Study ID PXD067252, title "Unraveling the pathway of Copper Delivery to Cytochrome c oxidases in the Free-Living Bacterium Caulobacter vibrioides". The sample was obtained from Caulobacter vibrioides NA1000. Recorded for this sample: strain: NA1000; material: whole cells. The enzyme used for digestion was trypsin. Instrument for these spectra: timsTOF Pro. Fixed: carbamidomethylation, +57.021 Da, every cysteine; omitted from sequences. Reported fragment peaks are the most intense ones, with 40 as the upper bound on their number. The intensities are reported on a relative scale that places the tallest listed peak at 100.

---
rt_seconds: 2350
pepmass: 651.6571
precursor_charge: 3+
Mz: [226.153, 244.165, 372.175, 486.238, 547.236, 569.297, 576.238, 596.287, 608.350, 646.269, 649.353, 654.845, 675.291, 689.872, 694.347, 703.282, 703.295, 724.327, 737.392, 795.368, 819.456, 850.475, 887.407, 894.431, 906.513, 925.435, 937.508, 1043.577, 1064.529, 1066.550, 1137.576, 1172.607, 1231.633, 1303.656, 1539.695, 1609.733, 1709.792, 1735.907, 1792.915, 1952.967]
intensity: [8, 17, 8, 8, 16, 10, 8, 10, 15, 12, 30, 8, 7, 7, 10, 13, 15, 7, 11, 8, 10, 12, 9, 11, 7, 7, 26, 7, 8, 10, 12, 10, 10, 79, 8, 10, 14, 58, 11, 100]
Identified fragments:
* 1735.907 = y17+
* 937.508 = y9+
* 244.165 = y2+
* 608.350 = y6+
* 703.295 = b7+
* 1709.792 = b17+
* 646.269 = b6+
* 1137.576 = y11+
* 850.475 = y8+
* 737.392 = y7+
* 1792.915 = y18+
* 569.297 = y11++
* 1066.550 = y10+
* 887.407 = b9+
* 1539.695 = b15+
* 486.238 = internal-PM[+15.9949]LAG
* 226.153 = y2-H2O+
* 689.872 = y14++
* 675.291 = a7+
Candidate peptides: {"CGPM[+15.9949]LAGLAESLEHGAVPK": "99%"}
Mods: oxidation on M4
Elemental formula: C83H137N23O27S2
Calculated monoisotopic mass: 1951.9496 Da
Precursor mass error: -0.1 ppm
Share of listed intensity explained: 42%
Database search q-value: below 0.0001
Source protein: Fumarylacetoacetase superfamily protein (CCNA_02614, A0A0H3CB03)
Location: 44-62
Taxon: Caulobacter vibrioides